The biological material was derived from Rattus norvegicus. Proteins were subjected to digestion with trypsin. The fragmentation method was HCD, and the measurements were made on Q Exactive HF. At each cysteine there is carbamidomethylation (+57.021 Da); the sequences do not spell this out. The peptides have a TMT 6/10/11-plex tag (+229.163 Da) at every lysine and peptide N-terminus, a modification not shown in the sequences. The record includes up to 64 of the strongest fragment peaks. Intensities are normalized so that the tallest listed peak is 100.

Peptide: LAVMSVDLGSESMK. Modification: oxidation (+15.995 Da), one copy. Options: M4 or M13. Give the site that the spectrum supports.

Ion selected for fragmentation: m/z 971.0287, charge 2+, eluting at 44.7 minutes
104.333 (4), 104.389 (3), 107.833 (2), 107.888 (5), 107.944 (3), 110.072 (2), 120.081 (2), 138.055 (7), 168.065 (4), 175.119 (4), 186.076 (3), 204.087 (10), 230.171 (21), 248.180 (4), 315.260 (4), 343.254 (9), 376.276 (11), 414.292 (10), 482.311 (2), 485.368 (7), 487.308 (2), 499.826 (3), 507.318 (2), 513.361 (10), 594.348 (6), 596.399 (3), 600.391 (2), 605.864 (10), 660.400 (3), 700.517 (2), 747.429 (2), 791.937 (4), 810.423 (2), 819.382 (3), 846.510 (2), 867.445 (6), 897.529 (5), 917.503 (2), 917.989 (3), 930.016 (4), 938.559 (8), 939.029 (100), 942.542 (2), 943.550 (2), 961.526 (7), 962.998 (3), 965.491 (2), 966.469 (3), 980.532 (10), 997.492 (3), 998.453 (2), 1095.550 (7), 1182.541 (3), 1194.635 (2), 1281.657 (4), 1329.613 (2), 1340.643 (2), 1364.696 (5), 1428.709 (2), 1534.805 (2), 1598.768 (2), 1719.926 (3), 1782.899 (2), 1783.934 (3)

The peptide is LAVM(+15.99)SVDLGSESMK; the site is M4. The ions b7 at 961.526, y7 at 980.532 and y8 at 1095.550 fit M4 and not M13.

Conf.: 99%
Identified fragments: cleaved tag = 230.171, a1 = 315.260, b1 = 343.254, y1 = 376.276, b2 = 414.292, a3 = 485.368, y2 = 507.318, b3 = 513.361, y3 = 594.348, b4-CH4SO = 596.399, b4 = 660.400, b5 = 747.429, y5 = 810.423, y6 = 867.445, b7-CH4SO = 897.529, parent-CH4SO^2 = 939.029, b7 = 961.526, y7 = 980.532, y8 = 1095.550, y9 = 1194.635, y10 = 1281.657, y11-CH4SO = 1364.696, y13-CH4SO = 1534.805